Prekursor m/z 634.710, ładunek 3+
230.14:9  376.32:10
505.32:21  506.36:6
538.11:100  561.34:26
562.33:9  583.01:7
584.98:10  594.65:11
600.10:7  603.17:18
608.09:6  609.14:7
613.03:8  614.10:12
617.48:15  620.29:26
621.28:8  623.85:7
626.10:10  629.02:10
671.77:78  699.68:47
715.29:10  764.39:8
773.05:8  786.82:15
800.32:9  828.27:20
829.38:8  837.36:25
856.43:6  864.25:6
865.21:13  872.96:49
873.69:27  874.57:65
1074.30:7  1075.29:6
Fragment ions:
376.32 → y1
505.32 → y2
506.36 → y2 M+1
538.11 → y5^2+
561.34 → b3
562.33 → b3 M+1
594.65 → y6^2+
603.17 → y3-NH3
614.10 → y7-H2O^2+
620.29 → y3
621.28 → y3 M+1
629.02 → precursor-H2O^3+
671.77 → y8^2+
699.68 → b9^2+
715.29 → b5
764.39 → b10^2+
786.82 → y10^2+
828.27 → b6
829.38 → b6 M+1
Rank 1: [TMT6plex]-TTEPGIPK[TMT6plex]DEK[TMT6plex], secure, 99%
Modified residues: a TMT 6/10/11-plex tag on the N-terminus, a TMT 6/10/11-plex tag on K8 and a TMT 6/10/11-plex tag on K11; Monoisotopic mass: 1901.1078 Da; Share of listed intensity explained: 59%; Backbone bonds with an ion: 7 of 10; Taxon: Homo sapiens

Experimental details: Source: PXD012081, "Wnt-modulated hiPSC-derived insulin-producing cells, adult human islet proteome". Taxon: Homo sapiens. Enzyme used for proteolysis: trypsin. Recorded with CID fragmentation (instrument: Orbitrap Fusion). Fragment masses are of low resolution, good to about 0.5 m/z.